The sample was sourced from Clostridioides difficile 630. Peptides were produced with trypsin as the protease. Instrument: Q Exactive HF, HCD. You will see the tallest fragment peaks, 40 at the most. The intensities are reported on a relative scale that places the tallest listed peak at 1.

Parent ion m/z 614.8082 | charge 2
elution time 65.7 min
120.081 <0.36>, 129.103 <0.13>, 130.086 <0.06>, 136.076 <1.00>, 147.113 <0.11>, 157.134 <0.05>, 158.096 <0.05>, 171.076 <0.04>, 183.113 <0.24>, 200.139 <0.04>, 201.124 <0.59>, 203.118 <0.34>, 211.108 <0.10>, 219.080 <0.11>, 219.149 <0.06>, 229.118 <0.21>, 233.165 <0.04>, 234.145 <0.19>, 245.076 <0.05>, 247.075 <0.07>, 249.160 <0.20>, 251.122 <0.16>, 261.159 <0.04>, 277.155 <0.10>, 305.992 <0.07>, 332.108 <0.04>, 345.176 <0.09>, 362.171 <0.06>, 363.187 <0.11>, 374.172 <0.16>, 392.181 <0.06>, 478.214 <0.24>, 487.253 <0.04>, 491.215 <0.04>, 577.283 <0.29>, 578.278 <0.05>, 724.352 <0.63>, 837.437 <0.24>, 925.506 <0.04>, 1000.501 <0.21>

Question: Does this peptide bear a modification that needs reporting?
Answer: No reportable modification.

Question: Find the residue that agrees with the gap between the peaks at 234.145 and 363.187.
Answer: The gap equals 129.042 and corresponds to glutamate (E), which has a residue mass of 129.043.

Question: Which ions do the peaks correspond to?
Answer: 147.113 = y(1) +K, 234.145 = y(2) +S, 363.187 = y(3) +E, 478.214 = y(4) +D, 577.283 = y(5) +V, 724.352 = y(6) +F, 837.437 = y(7) +L, 1000.501 = y(8) +Y, 229.118 = b(2) +EV, 392.181 = b(3) +Y, 129.103 = y(1)-H2O, 130.086 = y(1)-NH3, 345.176 = y(3)-H2O, 211.108 = b(2)-H2O, 374.172 = b(3)-H2O, 487.253 = b(4)-H2O, 201.124 = a(2), 233.165 = internal-LF-CO, 245.076 = internal-DE, 249.160 = internal-YL-CO, 261.159 = internal-LF, 277.155 = internal-YL, 332.108 = internal-DES, 362.171 = internal-FVD, 491.215 = internal-FVDE, 120.081 = Imm-F, 136.076 = Imm-Y

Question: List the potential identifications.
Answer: EVYLFVDESK (confidence 0.99)

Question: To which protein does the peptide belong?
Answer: Peptidase, M24 family (CD630_22610, Q185D0), residues 224 to 233.

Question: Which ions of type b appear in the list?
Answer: b2 and b3.

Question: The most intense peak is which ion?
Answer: Ion Imm-Y is the peak at m/z 136.076: the immonium ion of tyrosine.